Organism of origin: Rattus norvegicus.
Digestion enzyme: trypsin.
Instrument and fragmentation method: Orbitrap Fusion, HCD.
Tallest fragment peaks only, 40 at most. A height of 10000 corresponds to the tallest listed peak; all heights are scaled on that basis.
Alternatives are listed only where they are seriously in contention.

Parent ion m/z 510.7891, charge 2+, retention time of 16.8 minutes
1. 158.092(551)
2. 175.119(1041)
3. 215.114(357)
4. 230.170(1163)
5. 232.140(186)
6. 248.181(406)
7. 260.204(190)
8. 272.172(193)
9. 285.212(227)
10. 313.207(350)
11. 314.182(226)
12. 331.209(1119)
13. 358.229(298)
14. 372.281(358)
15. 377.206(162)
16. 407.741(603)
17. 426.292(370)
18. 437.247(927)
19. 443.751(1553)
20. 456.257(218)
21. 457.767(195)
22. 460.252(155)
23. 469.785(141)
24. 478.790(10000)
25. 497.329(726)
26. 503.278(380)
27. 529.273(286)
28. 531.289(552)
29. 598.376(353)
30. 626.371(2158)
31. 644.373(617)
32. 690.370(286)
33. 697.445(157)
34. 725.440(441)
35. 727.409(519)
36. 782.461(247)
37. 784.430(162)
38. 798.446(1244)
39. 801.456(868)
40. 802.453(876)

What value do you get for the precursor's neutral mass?
A neutral mass of 1019.564 Da follows from (m/z − 1.00728) × 2.

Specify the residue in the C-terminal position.
Arginine, written R.

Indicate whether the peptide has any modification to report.
Yes: a TMT 6/10/11-plex tag on the N-terminus and oxidation on M1.

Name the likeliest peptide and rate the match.
[TMT6plex]-M[Oxidation]LAEVGR
Estimated confidence: secure, 99%

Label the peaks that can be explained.
158.092 y1-17, 175.119 y1, 215.114 y2-17, 230.170 cleaved tag, 232.140 y2, 314.182 y3-17, 331.209 y3, 377.206 b1, 426.292 b2-64, 460.252 y4, 478.790 precursor-64^2, 497.329 b3-64, 531.289 y5, 626.371 b4-64, 644.373 y6, 690.370 b4, 725.440 b5-64, 782.461 b6-64

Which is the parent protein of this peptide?
eEF1A lysine and N-terminal methyltransferase (Mettl13, A0A8I5ZV13), residues 142 to 148.

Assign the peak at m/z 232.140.
At m/z 232.140: y2, corresponding to the last 2 residues (GR), charge 1+.

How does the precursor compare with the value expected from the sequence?
The deviation from the calculated m/z of 510.7891 is 0.0 ppm.

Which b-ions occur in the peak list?
b1 and b4.